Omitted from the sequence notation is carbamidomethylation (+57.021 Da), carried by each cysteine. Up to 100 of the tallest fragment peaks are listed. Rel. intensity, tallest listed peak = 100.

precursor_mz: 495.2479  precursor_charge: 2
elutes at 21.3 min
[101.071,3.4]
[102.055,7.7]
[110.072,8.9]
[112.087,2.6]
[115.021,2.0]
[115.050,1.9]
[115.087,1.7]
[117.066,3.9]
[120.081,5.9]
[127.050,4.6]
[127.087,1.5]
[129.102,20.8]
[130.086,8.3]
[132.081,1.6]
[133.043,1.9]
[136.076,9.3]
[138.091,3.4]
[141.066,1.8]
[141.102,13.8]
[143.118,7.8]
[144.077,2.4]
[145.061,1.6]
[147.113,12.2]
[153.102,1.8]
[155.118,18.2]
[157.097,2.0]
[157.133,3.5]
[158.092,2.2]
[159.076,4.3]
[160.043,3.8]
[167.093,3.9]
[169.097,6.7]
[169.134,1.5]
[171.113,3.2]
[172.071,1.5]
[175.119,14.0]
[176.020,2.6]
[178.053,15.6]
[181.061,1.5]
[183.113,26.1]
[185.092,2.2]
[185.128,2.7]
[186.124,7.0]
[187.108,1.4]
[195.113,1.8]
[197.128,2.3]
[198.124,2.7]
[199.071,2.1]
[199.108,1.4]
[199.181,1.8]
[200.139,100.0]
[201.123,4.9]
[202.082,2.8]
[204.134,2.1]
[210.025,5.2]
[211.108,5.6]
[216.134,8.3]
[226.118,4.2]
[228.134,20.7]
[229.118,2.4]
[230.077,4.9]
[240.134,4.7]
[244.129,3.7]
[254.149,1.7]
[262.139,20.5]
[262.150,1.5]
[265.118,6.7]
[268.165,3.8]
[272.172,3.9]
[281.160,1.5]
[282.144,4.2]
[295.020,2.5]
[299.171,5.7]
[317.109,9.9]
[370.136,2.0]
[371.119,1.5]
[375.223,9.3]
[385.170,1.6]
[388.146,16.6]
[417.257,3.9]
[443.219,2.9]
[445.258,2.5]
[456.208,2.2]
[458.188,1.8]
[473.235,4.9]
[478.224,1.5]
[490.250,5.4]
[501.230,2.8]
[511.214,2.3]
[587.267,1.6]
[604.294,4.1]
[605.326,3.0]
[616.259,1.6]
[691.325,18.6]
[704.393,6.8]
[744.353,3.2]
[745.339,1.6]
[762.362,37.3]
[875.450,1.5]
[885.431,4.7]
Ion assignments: y1-H2O at 129.102; y1-NH3 at 130.086; AS-H2O internal at 141.066; y1 at 147.113; LA-CO internal at 157.133; AS internal at 159.076; LA internal at 185.128; a2 at 200.139; DI-CO internal at 201.123; SN internal at 202.082; b2-NH3 at 211.108; b2 at 228.134; DI internal at 229.118; ND internal at 230.077; y2-H2O at 244.129; y2 at 262.139; b3-H2O at 281.160; b3-NH3 at 282.144; b3 at 299.171; SND internal at 317.109; y3 at 375.223; ASND internal at 388.146; NDID internal at 458.188; y4 at 490.250; y5-NH3 at 587.267; y5 at 604.294; y6 at 691.325; y7-H2O at 744.353; y7-NH3 at 745.339; y7 at 762.362; y8 at 875.450
Likeliest peptide: NLASNDIDK - confident, 99%
Modifications: none | Formula: C40H68N12O17 | Precursor mass error: -1.3 ppm | Intensity explained: 53% | Backbone bonds with an ion: 8 of 8 | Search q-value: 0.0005

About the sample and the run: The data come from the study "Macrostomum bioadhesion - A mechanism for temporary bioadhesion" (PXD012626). The sample was sourced from Macrostomum lignano. Sample details: strain: DV1; material: adhesive footprints. The protease here was trypsin. Recorded with HCD fragmentation (instrument: Q Exactive).